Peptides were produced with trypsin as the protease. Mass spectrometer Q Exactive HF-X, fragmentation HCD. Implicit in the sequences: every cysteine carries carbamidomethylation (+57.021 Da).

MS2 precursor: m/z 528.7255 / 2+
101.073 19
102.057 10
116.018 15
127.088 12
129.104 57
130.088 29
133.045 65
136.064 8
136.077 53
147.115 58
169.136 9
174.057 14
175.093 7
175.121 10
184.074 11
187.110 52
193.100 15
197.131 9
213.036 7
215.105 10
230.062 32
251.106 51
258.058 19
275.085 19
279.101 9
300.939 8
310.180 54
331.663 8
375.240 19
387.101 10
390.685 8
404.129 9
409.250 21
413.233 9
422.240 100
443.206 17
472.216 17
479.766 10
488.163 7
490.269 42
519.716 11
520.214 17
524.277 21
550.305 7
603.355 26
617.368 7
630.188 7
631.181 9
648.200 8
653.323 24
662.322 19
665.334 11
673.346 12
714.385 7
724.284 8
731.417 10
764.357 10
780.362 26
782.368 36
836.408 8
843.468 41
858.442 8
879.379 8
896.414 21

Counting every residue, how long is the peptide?
Residue count: 8.

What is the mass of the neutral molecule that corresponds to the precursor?
1055.436 Da. Working: subtract the proton mass 1.00728 from the m/z, then multiply by 2.

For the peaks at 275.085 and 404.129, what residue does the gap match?
Gap of 129.044 observed, consistent with residue mass 129.043 for glutamate (E).

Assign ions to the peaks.
- y1 +K, 147.115
- y2 +Y, 310.180
- y3 +V, 409.250
- y4 +D, 524.277
- y5 +E, 653.323
- y6 +E, 782.368
- y7 +N, 896.414
- b2 +CN, 275.085
- b3 +E, 404.129
- b5 +ED, 648.200
- y1-H2O, 129.104
- y1-NH3, 130.088
- y6-H2O, 764.357
- y7-NH3, 879.379
- b2-NH3, 258.058
- b3-NH3, 387.101
- b5-H2O, 630.188
- b5-NH3, 631.181
- a1, 133.045
- prec-H2O 2+, 519.716
- prec-NH3 2+, 520.214
- E immonium, 102.057
- Y immonium, 136.077

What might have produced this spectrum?
CNEEDVYK - 99%